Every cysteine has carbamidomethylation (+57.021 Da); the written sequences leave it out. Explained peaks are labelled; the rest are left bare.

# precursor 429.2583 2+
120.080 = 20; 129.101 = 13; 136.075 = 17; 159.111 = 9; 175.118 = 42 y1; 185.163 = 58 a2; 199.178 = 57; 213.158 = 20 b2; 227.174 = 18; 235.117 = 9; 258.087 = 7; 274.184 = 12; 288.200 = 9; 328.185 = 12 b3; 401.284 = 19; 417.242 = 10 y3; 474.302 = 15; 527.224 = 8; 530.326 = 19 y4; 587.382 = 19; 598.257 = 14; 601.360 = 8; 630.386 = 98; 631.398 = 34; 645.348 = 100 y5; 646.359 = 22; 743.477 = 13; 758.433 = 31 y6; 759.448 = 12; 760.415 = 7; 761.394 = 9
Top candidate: VLDILER (medium, 80%) / VLDLIER (very low, 5%) / VLDLLER (very low, 5%)
Neutral mass: 856.502 Da

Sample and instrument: The proteins were cleaved with trypsin. Measured on Orbitrap Exploris 480 (HCD).